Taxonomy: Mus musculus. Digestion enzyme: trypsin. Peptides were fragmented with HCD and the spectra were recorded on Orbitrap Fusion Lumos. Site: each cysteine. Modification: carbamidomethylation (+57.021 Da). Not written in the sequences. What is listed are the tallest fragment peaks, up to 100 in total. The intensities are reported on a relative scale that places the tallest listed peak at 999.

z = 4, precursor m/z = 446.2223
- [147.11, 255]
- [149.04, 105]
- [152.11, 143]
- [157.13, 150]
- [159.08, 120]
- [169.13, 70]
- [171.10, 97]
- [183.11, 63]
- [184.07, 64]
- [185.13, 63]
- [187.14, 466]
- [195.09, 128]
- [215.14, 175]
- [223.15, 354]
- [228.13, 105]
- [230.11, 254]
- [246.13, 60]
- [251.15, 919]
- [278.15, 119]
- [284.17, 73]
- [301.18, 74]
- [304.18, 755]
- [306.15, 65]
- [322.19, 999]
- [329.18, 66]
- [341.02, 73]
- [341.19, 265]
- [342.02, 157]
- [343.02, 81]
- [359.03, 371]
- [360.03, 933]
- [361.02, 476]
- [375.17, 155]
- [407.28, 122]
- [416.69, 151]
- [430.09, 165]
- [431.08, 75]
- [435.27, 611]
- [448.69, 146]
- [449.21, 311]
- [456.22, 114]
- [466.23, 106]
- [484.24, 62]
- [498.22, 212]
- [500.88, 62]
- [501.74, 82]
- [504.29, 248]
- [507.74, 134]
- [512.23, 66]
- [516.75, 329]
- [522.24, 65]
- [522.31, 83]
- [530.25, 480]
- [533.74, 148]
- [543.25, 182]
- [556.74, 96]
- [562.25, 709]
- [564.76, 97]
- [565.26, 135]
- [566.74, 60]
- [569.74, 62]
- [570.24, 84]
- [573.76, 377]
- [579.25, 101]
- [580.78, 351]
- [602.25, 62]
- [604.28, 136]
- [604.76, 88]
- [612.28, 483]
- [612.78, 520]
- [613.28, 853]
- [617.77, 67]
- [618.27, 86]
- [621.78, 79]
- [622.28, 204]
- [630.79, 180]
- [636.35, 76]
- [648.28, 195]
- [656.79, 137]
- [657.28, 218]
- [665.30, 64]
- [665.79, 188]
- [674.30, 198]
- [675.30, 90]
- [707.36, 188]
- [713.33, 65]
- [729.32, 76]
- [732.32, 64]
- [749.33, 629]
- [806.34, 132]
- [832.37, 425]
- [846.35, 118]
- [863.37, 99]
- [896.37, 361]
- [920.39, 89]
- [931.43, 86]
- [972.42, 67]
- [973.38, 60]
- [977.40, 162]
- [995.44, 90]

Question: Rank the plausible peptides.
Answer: HLALSNNFRGESDGHK
Certainty: confident
Could also be: -

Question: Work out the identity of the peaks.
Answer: 147.11 (y(1)) | 284.17 (y(2)) | 341.19 (y(3)) | 171.10 (y(3)++) | 456.22 (y(4)) | 543.25 (y(5)) | 729.32 (y(7)) | 516.75 (y(9)++) | 573.76 (y(10)++) | 630.79 (y(11)++) | 674.30 (y(12)++) | 251.15 (b(2)) | 322.19 (b(3)) | 435.27 (b(4)) | 507.74 (y(9)-H2O++) | 564.76 (y(10)-H2O++) | 565.26 (y(10)-NH3++) | 621.78 (y(11)-H2O++) | 622.28 (y(11)-NH3++) | 665.30 (y(12)-H2O++) | 665.79 (y(12)-NH3++) | 304.18 (b(3)-H2O) | 504.29 (b(5)-H2O) | 223.15 (a(2)) | 407.28 (a(4))
Further peaks fit a co-eluting peptide: LTGAVM(ox)HYGNMK (3+), giving 215.14 (b(2)) | 278.15 (y(2)) | 449.21 (y(4)) | 612.28 (y(5)) | 749.33 (y(6)) | 896.37 (y(7)) | 995.44 (y(8))